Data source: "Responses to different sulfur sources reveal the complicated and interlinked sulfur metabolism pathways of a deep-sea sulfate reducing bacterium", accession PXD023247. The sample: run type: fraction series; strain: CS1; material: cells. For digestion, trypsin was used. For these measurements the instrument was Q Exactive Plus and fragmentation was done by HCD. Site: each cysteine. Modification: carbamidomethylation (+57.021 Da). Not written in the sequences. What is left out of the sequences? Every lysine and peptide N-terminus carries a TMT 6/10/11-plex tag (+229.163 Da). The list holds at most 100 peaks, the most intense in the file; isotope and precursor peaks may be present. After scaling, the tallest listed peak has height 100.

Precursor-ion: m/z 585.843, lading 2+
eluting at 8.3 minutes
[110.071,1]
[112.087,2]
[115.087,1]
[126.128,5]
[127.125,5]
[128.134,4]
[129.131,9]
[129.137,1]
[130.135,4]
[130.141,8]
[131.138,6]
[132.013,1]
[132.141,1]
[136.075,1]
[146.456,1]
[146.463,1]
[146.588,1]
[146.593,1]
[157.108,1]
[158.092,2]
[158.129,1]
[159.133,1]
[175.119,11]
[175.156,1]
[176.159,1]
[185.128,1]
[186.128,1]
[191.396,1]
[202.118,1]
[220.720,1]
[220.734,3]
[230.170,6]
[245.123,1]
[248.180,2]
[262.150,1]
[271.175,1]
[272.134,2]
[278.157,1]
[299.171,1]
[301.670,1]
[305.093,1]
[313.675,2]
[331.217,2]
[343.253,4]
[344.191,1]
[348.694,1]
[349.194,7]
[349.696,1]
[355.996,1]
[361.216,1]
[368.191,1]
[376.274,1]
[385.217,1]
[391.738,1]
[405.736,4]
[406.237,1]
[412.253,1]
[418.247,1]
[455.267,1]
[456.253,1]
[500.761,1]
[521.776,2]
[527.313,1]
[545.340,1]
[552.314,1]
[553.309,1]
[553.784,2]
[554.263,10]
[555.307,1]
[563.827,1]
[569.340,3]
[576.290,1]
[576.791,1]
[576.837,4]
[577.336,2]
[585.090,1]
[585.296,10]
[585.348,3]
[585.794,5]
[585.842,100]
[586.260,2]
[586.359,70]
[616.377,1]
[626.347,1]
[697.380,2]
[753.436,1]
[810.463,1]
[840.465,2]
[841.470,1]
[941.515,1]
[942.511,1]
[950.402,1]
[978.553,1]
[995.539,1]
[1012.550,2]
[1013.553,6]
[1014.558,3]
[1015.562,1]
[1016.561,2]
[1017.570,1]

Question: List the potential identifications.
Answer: TSHAAIVSR (99%)

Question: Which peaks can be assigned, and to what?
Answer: 585.842 [precursor++], 175.119 [y1], 129.131 [reporter ion], 130.141 [reporter ion], 349.194 [b5++], 230.170 [whole tag], 131.138 [reporter ion], 127.125 [reporter ion], 126.128 [reporter ion], 576.837 [precursor-H2O++], 128.134 [reporter ion], 405.736 [b6++], 130.135 [reporter ion], 577.336 [precursor-H2O++ 13C], 158.092 [y1-NH3], 840.465 [y8], 697.380 [b5], 331.217 [b1], 313.675 [b4++], 112.087 [imm R-NH3], 810.463 [b6], 406.237 [b6++ 13C], 753.436 [y7], 349.696 [b5++ 13C], 418.247 [b2], 245.123 [y2-NH3], 555.307 [b3], 626.347 [b4], 616.377 [y6], 344.191 [y3-NH3], 361.216 [y3], 545.340 [y5], 110.071 [imm H], 262.150 [y2], 841.470 [y8 13C], 157.108 [y1-H2O], 978.553 [b8-H2O], 129.137 [reporter ion], 132.141 [reporter ion 13C], 455.267 [b7++], 527.313 [a3]

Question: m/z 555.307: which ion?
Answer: mz=555.307; ion=b3; description=the first 3 residues (TSH), charge 1+

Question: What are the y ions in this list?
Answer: y1, y2, y3, y5, y6, y7 and y8.